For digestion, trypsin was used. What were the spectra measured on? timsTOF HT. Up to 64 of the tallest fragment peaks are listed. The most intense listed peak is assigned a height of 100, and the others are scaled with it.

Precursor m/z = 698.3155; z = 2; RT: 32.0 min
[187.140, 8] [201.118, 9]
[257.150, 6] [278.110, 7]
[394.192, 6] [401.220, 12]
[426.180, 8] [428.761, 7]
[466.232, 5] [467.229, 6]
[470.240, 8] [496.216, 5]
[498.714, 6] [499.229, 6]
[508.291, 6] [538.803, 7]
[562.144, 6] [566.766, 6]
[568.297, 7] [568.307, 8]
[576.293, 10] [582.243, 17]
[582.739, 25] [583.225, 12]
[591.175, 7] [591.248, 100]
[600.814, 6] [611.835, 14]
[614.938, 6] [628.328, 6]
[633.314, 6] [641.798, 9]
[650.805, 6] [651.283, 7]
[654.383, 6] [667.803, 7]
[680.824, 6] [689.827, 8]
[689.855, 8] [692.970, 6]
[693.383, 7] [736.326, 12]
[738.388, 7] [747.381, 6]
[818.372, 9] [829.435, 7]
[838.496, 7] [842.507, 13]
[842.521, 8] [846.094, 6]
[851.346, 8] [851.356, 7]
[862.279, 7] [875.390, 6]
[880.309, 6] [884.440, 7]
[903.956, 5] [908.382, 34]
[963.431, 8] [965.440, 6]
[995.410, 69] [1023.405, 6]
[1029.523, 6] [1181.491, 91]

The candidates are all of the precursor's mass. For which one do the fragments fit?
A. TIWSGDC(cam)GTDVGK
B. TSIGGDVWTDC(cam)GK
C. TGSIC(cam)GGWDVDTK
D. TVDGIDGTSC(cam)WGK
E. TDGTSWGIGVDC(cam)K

A: TIWSGDC(cam)GTDVGK. Matched b and y ion counts: 9 for A, 0 for B, 0 for C, 0 for D and 2 for E.

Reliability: 0.99
Peak identities: y11++ = 591.248, y11+ = 1181.491, y10+ = 995.410, y9+ = 908.382, y11-NH3++ = 582.739, y11-H2O++ = 582.243, b3+ = 401.220, y7+ = 736.326, y6+ = 576.293, b4-H2O+ = 470.240, y8++ = 426.180, y8+ = 851.356